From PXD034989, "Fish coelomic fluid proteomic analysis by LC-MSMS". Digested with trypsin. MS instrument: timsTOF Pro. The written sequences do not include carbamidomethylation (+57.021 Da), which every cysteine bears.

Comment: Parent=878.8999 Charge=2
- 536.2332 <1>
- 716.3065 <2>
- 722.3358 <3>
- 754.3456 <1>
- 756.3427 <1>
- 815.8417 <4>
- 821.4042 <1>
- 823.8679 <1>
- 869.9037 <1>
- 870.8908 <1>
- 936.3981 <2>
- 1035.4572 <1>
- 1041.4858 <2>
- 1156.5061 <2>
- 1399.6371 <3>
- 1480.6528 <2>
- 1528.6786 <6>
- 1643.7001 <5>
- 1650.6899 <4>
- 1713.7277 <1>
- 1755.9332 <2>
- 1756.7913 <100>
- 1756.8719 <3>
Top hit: IDEDKDGYVSVEEMK
Confidence in the match: almost certain, 99%
PTMs: none
Theoretical neutral mass: 1755.7873 Da
Explained intensity: 86%
Backbone bonds with an ion: 8 of 14
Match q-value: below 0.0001
Residues whose order the peaks leave open: D4-K5, G7-Y8, S10-V11, E12-K15
Annotation: 536.2332 y4, 722.3358 y6, 821.4042 y7, 1041.4858 y9, 1156.5061 y10, 1399.6371 y12, 1528.6786 y13, 1643.7001 y14, 716.3065 b6, 936.3981 b8, 1035.4572 b9, 1756.7913 parent